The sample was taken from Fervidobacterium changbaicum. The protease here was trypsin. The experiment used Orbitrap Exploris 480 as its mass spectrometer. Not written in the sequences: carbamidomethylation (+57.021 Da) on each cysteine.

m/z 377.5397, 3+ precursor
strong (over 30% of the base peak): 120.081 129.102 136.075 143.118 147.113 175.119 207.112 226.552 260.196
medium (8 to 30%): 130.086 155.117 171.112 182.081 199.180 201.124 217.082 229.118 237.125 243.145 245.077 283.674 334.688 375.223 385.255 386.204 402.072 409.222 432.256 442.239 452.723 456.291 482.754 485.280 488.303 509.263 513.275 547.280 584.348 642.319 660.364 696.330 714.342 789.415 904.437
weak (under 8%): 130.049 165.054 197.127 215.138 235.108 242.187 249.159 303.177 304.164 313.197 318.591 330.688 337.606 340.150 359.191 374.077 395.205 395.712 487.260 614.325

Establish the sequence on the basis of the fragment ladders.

From precursor m/z 377.5397 and charge 3+, the neutral mass comes to 1129.597 Da.

y fragments, read from the C-terminus, starting with one water and one proton (19.018):
y1 175.119: +156.101 = R
y2 304.164: +129.045 = E
y3 432.256: +128.092 = K
y4 547.280: +115.024 = D
y5 660.364: +113.084 = L/I
y6 789.415: +129.051 = E
y7 904.437: +115.022 = D
The last y ion falls 226.17 short of MH+, which corresponds to a mass that would fit L/I + L/I

Together the steps give [226.17 Da]DELDKER, with each open stretch written as its mass. L = Leu or Ile.

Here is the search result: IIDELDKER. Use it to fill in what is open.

226.17 = II (calculated 226.168)
The whole peptide comes to 1129.598 Da, against 1129.597 measured.

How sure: near certain
Ions assigned: 175.12 (y1), 199.18 (a2), 304.16 (y2), 330.69 (y5++), 386.20 (y6-H2O++), 395.21 (y6++), 432.26 (y3), 452.72 (y7++), 509.26 (y8++), 547.28 (y4), 660.36 (y5), 789.42 (y6), 904.44 (y7)